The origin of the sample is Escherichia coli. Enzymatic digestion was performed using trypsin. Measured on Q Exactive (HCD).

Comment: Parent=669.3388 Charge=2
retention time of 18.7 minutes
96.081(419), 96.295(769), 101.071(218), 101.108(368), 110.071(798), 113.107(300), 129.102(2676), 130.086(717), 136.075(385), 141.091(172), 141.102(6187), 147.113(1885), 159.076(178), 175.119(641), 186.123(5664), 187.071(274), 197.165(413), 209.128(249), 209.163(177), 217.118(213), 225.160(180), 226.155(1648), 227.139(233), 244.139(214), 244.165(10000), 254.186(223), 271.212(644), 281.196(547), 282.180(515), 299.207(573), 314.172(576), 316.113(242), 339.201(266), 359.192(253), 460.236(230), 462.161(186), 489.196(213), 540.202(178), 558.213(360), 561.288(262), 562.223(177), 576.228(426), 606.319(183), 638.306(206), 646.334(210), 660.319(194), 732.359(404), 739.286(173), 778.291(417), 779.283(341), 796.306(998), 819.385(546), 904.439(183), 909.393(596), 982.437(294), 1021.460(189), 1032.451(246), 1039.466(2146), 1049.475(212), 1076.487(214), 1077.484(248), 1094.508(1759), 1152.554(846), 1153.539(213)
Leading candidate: [Carbamidomethyl]-KLGYSGNTTDPK, 0.80; K[Carbamidomethyl]LGYSGNTTDPK, 0.05
The peaks do not settle the modification site.
Organism: Escherichia coli; Precursor neutral mass: 1336.663 Da
Assigned peaks under the best match: 101.108 Imm-K, 129.102 y1-H2O, 130.086 y1-NH3, 136.075 Imm-Y, 147.113 y1, 186.123 b1, 226.155 y2-H2O, 227.139 y2-NH3, 244.165 y2, 271.212 a2, 281.196 b2-H2O, 282.180 b2-NH3, 299.207 b2, 339.201 b3-NH3, 359.192 y3, 460.236 y4, 561.288 y5, 606.319 b5, 732.359 y7, 819.385 y8, 982.437 y9, 1021.460 y10-H2O, 1039.466 y10, 1077.484 b10-NH3, 1094.508 b10, 1152.554 y11